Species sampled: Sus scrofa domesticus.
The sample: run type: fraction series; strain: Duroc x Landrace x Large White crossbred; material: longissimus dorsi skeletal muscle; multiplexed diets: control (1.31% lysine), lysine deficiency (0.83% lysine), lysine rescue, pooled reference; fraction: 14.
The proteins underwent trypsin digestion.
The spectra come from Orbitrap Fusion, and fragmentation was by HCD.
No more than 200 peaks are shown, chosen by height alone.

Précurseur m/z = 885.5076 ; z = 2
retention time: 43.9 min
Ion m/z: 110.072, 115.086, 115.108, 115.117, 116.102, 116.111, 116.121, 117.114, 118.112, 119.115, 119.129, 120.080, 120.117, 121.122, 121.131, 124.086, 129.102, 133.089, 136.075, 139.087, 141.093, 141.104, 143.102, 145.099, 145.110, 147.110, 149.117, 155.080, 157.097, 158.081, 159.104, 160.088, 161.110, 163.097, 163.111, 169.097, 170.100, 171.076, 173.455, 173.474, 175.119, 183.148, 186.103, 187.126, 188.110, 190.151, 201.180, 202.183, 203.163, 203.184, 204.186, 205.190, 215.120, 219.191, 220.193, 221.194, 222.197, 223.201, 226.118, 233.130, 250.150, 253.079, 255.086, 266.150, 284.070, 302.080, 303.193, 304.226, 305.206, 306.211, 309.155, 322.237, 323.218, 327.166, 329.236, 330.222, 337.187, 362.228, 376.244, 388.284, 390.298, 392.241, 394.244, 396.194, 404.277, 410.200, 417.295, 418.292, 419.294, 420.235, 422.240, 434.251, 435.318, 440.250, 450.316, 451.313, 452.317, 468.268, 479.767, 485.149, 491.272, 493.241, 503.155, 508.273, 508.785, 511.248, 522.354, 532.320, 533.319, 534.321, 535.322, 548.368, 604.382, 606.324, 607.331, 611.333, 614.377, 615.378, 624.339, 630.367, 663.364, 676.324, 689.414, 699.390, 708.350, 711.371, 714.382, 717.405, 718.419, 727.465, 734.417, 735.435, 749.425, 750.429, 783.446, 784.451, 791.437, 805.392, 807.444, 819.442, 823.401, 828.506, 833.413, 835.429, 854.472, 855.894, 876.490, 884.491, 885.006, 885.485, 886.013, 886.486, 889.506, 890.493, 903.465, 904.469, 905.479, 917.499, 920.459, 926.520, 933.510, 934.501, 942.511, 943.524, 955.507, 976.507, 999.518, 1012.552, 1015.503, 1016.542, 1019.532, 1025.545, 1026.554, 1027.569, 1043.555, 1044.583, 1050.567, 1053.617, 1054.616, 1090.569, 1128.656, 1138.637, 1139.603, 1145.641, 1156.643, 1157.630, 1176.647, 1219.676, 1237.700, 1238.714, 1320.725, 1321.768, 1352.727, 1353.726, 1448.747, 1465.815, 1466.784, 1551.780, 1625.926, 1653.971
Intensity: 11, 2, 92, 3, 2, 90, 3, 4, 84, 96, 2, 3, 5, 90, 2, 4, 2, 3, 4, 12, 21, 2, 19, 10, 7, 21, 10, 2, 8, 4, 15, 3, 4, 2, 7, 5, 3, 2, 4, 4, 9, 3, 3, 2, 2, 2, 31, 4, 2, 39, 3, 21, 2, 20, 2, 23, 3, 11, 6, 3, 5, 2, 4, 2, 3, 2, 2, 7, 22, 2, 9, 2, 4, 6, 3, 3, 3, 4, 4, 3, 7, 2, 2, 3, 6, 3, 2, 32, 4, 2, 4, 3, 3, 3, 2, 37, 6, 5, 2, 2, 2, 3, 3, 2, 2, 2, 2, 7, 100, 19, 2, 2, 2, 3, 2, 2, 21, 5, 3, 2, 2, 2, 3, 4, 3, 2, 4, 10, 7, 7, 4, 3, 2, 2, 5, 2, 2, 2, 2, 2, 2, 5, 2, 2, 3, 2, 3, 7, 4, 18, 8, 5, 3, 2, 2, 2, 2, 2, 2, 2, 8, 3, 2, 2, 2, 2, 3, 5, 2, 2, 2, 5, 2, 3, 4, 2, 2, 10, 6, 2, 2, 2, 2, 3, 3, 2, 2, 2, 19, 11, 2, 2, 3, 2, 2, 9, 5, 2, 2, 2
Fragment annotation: 451.313 is y1+ +K(itraq8), 614.377 is y2+ +Y, 727.465 is y3+ +I, 828.506 is y4+ +T, 1053.617 is y6+ +PQ, 1237.700 is y8+ +PS, 1352.727 is y9+ +D, 418.292 is b1+ +(itraq8)-L, 533.319 is b2+ +D, 630.367 is b3+ +P, 717.405 is b4+ +S, 942.511 is b6+ +PQ, 1043.555 is b7+ +T, 1156.643 is b8+ +I, 699.390 is b4-H2O+, 1025.545 is b7-H2O+, 1138.637 is b8-H2O+, 390.298 is a1+, 309.155 is internal PQT-H2O, 327.166 is internal PQT, 410.200 is internal PSPQ, 440.250 is internal PQTI, 511.248 is internal PSPQT, 136.075 is Y immonium, 115.108 is tag reporter, 115.117 is tag reporter, 116.102 is tag reporter, 116.111 is tag reporter, 116.121 is tag reporter, 117.114 is tag reporter, 118.112 is tag reporter, 119.115 is tag reporter, 120.117 is tag reporter, 121.122 is tag reporter, 419.294 is b1+ 13C, 452.317 is y1+ 13C, 534.321 is b2+ 13C, 535.322 is b2+ 13C2, 615.378 is y2+ 13C, 1026.554 is b7-H2O+ 13C, 1054.616 is y6+ 13C, 1353.726 is y9+ 13C
Proposed peptide: (itraq8)-LDPSPQTIYK(itraq8), secure, 99%
Modified residues: an iTRAQ 8-plex tag on the N-terminus and an iTRAQ 8-plex tag on K10
Formula: C67[13C]14H132N18[15N]2O23
Precursor mass error: -10.1 ppm
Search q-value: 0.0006
Protein: Eukaryotic translation initiation factor 4 gamma 2 (EIF4G2, A0A8D1ZNP1)
Residues whose order the peaks leave open: P5-Q6